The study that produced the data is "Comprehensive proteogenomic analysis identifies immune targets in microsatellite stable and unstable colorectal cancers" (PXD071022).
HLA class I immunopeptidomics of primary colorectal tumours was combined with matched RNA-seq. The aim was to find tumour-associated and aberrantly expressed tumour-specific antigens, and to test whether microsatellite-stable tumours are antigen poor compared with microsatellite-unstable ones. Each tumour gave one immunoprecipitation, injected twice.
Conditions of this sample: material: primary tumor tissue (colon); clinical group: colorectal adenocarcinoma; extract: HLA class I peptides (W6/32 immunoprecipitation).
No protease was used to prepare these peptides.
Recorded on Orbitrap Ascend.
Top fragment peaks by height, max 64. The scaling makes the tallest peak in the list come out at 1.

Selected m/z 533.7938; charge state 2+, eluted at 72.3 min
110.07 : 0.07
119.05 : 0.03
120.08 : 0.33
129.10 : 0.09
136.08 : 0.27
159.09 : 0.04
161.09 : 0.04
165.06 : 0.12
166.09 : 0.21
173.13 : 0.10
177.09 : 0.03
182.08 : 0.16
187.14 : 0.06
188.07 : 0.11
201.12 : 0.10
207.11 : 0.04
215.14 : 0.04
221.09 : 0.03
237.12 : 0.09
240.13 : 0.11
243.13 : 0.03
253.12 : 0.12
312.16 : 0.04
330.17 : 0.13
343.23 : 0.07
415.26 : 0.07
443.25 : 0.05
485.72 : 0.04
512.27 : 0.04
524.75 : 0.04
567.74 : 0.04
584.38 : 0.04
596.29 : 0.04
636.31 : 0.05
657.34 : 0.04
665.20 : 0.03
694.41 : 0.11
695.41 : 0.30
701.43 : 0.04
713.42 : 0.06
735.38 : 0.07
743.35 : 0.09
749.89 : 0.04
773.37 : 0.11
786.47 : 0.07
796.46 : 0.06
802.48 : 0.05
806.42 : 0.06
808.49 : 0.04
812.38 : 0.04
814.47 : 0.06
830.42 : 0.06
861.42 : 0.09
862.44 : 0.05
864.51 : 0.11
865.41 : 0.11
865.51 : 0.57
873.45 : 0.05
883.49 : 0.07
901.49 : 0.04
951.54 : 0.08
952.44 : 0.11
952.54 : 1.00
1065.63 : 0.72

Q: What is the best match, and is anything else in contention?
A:
  KTLQLETSF: very high, 99%

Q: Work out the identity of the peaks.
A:
- 120.08: immonium F
- 166.09: y1
- 253.12: y2
- 343.23: b3
- 584.38: b5
- 695.41: b6-H2O
- 713.42: b6
- 796.46: b7-H2O
- 814.47: b7
- 883.49: b8-H2O

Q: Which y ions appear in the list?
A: y1 and y2.